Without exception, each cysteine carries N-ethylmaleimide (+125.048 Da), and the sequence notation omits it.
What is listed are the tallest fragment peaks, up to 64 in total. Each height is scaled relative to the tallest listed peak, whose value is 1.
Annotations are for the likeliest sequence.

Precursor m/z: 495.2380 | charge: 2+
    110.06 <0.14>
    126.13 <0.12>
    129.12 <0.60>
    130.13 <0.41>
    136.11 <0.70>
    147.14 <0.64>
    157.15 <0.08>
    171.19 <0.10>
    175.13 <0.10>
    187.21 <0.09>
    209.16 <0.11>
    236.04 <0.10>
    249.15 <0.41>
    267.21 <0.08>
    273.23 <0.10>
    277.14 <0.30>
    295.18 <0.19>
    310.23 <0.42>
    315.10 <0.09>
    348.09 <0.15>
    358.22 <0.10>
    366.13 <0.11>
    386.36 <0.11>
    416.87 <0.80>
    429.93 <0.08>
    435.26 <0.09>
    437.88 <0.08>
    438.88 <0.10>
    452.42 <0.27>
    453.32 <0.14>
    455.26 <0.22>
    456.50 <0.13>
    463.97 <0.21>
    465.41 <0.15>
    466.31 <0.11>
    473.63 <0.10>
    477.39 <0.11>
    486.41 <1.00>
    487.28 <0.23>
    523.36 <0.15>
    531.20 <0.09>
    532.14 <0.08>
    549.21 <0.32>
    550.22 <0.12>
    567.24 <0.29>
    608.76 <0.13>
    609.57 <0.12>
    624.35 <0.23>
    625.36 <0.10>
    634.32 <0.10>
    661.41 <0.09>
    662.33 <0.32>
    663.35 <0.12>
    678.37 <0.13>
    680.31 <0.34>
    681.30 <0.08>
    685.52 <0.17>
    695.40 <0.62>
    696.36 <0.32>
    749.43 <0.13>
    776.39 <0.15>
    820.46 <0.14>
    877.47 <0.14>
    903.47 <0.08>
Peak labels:
m/z 110.06: imm. H
m/z 129.12: y1-H2O
m/z 136.11: imm. Y
m/z 147.14: y1
m/z 267.21: a2
m/z 277.14: b2-H2O
m/z 295.18: b2
m/z 310.23: y2
m/z 348.09: b3-H2O or y6(2+)
m/z 366.13: b3
m/z 416.87: y7(2+)
m/z 435.26: b4-H2O
m/z 486.41: precursor-H2O(2+)
m/z 549.21: b5-H2O
m/z 567.24: b5
m/z 624.35: y5
m/z 625.36: y5 isotope
m/z 662.33: b6-H2O
m/z 663.35: b6-H2O isotope
m/z 678.37: y6-NH3
m/z 680.31: b6
m/z 681.30: b6 isotope
m/z 695.40: y6
m/z 696.36: y6 isotope
First choice: [Acetyl]-DHASNIYK 85%
Mods: acetylation on the N-terminus; Formula: C43H64N12O15; Monoisotopic mass: 988.4614 Da; Precursor mass error: +0.0 ppm; Bonds covered: 6 of 7; Order taken from the database: S4-N5

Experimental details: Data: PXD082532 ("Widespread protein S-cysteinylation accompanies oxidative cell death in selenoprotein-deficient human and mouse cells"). The study covers Homo sapiens and Mus musculus. Sample details: extract: in-gel tryptic digest. The digestion used trypsin. Instrument: Orbitrap Fusion Lumos; fragmentation: HCD. Low-resolution MS/MS; allow 0.5 m/z on fragment masses.